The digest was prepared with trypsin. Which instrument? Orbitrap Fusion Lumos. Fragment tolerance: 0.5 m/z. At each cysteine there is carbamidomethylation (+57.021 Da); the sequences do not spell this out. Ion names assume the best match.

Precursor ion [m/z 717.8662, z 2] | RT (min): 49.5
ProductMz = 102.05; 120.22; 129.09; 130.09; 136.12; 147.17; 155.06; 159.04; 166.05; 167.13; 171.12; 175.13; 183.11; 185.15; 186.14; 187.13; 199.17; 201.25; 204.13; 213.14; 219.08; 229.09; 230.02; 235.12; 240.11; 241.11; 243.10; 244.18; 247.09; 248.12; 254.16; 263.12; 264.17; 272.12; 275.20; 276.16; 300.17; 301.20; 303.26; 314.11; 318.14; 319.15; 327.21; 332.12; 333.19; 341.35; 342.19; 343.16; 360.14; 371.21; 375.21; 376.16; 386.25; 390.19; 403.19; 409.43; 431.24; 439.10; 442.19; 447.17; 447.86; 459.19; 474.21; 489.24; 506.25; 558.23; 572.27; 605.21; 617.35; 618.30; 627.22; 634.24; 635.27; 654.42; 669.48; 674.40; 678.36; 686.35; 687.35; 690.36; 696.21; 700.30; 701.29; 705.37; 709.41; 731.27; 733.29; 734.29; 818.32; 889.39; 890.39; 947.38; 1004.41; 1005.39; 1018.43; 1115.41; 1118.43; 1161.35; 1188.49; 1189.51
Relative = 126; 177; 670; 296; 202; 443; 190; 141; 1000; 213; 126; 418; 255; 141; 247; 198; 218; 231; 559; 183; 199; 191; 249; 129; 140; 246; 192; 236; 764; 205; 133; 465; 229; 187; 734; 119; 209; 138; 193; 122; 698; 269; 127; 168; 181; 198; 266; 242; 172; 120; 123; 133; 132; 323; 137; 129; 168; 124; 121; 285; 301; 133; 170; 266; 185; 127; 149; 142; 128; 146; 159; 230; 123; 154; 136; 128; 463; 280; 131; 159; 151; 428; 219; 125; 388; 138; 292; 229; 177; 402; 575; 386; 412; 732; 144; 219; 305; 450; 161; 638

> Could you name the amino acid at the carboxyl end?
The residue is arginine (R).

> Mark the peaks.
175.13 [y1 +R], 506.25 [y4 +TTE], 634.24 [y5 +Q], 733.29 [y6 +V], 889.39 [y8 +GV], 1004.41 [y9 +D], 1188.49 [y11 +AL], 247.09 [b2 +VM[+15.9949]], 318.14 [b3 +A], 431.24 [b4 +L], 489.24 [y4-17], 229.09 [b2-18], 300.17 [b3-18], 219.08 [a2], 403.19 [a4], 635.27 [y5 iso1]

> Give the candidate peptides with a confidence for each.
* VM[+15.9949]ALDGVVQTTER, probability 0.99